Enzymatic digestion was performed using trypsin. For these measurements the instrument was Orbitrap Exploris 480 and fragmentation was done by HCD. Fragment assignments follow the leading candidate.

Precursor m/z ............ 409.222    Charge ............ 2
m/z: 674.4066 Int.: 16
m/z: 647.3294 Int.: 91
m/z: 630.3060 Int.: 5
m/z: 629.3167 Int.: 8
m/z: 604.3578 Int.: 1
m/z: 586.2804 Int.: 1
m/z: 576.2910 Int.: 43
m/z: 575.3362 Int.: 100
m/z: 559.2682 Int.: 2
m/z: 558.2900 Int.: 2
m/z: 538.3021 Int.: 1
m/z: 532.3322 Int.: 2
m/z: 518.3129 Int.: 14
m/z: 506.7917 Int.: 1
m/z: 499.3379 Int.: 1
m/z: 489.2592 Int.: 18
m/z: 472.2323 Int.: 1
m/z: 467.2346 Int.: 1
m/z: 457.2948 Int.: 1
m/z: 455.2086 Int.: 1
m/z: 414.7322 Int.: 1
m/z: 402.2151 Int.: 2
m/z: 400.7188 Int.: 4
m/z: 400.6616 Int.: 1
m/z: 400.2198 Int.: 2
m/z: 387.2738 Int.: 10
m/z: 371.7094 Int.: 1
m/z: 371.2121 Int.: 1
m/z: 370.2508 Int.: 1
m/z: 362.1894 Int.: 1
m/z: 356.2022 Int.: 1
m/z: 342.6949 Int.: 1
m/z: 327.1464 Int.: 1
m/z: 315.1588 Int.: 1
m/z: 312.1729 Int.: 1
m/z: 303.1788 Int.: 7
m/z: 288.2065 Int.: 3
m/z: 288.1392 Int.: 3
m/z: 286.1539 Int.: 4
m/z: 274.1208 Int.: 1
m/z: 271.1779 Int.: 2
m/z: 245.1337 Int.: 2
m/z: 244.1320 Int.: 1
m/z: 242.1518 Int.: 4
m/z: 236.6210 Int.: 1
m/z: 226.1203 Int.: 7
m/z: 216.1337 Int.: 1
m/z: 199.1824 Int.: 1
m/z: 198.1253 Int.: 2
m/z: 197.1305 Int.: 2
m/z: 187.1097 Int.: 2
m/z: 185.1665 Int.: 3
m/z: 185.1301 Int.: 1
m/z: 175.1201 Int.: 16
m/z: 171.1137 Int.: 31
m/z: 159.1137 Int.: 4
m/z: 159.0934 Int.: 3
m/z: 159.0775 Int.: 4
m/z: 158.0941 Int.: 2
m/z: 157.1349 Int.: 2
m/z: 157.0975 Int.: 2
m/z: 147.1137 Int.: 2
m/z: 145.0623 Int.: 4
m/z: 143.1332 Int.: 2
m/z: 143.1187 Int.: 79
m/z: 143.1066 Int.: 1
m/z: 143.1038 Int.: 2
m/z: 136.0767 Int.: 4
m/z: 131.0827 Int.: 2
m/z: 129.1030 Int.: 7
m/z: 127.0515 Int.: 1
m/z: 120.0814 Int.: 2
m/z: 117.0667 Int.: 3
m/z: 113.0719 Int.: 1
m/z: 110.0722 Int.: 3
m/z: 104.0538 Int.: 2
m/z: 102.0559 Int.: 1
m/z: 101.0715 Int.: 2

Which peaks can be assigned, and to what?
175.1201 [y1 +R] | 303.1788 [y2 +Q] | 489.2592 [y3 +W] | 576.2910 [y4 +S] | 647.3294 [y5 +A] | 171.1137 [b2 +GL] | 242.1518 [b3 +A] | 158.0941 [y1-17] | 286.1539 [y2-17] | 472.2323 [y3-17] | 559.2682 [y4-17] | 629.3167 [y5-18] | 630.3060 [y5-17] | 371.7094 [y6-18(2+)] | 143.1187 [a2] | 400.2198 [p-18(2+)] | 131.0827 [int(AS-28)] | 157.1349 [int(LA-28)] | 159.0775 [int(AS)] | 185.1301 [int(LA)] | 274.1208 [int(SW)] | 101.0715 [imm(Q)] | 159.0934 [imm(W)]

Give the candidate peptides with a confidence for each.
GLASWQR [99%]
Likely co-fragmented peptide: GSVGMVIR, 2+, precursor 409.73. Ions: 145.0623 [b2] | 244.1320 [b3] | 288.2065 [y2] | 387.2738 [y3] | 518.3129 [y4] | 575.3362 [y5] | 674.4066 [y6]